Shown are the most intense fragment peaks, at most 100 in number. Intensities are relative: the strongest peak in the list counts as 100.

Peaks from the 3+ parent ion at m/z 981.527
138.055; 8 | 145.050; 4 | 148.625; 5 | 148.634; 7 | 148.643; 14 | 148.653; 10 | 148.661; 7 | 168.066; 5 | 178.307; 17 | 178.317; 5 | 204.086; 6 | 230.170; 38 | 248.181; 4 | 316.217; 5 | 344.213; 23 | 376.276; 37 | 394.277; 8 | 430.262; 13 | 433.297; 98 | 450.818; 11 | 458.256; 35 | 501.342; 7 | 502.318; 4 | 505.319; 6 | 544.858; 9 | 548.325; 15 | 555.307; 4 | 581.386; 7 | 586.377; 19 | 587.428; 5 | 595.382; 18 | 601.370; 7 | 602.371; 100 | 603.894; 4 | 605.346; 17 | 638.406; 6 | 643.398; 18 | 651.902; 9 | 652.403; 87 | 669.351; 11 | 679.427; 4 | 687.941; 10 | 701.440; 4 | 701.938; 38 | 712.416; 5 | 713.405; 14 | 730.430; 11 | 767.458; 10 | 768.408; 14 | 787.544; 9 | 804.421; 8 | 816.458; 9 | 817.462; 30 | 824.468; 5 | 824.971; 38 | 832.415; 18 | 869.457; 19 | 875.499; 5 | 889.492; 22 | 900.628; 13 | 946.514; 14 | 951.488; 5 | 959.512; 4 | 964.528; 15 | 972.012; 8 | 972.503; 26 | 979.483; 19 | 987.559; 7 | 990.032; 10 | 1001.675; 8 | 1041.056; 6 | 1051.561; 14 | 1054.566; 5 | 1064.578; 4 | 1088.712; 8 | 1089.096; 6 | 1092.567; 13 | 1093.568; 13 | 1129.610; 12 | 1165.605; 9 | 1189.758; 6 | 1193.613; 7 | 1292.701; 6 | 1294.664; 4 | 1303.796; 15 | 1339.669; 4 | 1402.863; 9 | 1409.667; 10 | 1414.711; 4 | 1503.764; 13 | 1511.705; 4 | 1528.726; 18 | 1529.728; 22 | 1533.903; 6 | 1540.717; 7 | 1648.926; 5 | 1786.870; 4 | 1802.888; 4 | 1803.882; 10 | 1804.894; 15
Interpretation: [+229.1629]-K[+229.1629]TVLTSTNVMDENSFSQPEK[+229.1629] [probable, 90%]
Modified residues: a TMT 6/10/11-plex tag on the N-terminus, a TMT 6/10/11-plex tag on K1 and a TMT 6/10/11-plex tag on K20; Calculated monoisotopic mass: 2941.5675 Da; Matched intensity: 51%; Cleavages seen: 18 of 19; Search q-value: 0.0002; Measured neutral mass: 2941.559 Da
Labelled peaks: 230.17 intact tag, 376.28 y1, 394.28 b3^2+, 450.82 b4^2+, 501.34 b5^2+, 505.32 y2, 544.86 b6^2+, 586.38 b7-H2O^2+, 587.43 b1, 595.38 b7^2+, 602.37 y3, 643.40 b8-H2O^2+, 652.40 b8^2+, 701.94 b9^2+, 712.42 y4-H2O, 713.41 y4-NH3, 730.43 y4, 767.46 b10^2+, 787.54 b3, 816.46 b11-NH3^2+, 817.46 y5, 824.97 b11^2+, 889.49 b12^2+, 900.63 b4, 946.51 b13^2+, 964.53 y6, 990.03 b14^2+, 1001.68 b5, 1051.56 y7, 1054.57 b15-H2O^2+, 1088.71 b6, 1165.61 y8, 1189.76 b7, 1303.80 b8, 1402.86 b9, 1409.67 y10, 1533.90 b10, 1540.72 y11, 1648.93 b11

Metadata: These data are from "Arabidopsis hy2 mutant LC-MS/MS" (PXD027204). The material is from Arabidopsis thaliana. Conditions of this sample: strain: Col-4; material: seedlings; genotype: wild type; medium: half-strength Murashige and Skoog, 1% sucrose, agar; fraction: 5. Digestion protease: trypsin. Acquisition: HCD on Orbitrap Fusion Lumos.